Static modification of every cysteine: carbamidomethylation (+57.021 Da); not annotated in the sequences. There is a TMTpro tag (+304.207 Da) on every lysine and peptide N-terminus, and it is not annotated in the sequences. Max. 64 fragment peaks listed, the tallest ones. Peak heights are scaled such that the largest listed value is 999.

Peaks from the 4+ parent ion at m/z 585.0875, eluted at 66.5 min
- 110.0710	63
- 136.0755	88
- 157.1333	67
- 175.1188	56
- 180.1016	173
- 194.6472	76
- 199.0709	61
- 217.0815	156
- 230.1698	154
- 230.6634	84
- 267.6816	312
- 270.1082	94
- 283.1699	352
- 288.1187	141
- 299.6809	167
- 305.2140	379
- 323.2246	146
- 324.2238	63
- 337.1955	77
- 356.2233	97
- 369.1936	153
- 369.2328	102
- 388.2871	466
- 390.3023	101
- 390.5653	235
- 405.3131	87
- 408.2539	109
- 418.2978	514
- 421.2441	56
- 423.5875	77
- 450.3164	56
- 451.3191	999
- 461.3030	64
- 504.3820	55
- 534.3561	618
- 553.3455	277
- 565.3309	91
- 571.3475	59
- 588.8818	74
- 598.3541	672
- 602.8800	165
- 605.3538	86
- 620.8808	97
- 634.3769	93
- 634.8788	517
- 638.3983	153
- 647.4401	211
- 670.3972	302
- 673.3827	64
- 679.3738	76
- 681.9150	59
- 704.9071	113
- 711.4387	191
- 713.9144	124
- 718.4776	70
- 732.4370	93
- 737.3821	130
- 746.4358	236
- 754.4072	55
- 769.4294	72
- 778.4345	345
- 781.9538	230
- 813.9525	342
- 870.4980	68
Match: IM[Oxidation]GDKVASEALM[Oxidation]K
Estimated confidence: 99%
Monoisotopic mass: 2336.3265 Da | Precursor mass error: -2.4 ppm | Cleavages seen: 10 of 12 | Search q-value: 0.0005 | From protein: Periostin (POSTN, Q15063) | Taxon: Homo sapiens | Order taken from the database: G3-D4, K5-V6
Annotated peaks: SE-H2O internal at 199.0709, SE internal at 217.0815, y2-CH4SO²⁺ at 267.6816, ASE-H2O internal at 270.1082, ASE internal at 288.1187, y2²⁺ at 299.6809, intact tag at 305.2140, y3-CH4SO²⁺ at 324.2238, y3²⁺ at 356.2233, a1 at 390.3023, b1 at 418.2978, y1 at 451.3191, y2-CH4SO at 534.3561, b2 at 565.3309, y2 at 598.3541, GDK internal at 605.3538, b6²⁺ at 634.8788, y3-CH4SO at 647.4401, b7²⁺ at 670.3972, b4-CH4SO at 673.3827, b8-H2O²⁺ at 704.9071, y3 at 711.4387, b8²⁺ at 713.9144, y4-CH4SO at 718.4776, b4 at 737.3821, b9-H2O²⁺ at 769.4294, b9²⁺ at 778.4345, b10²⁺ at 813.9525, b11²⁺ at 870.4980

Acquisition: Sample from Homo sapiens. The protease used was trypsin. Setup: Orbitrap Exploris 480, HCD.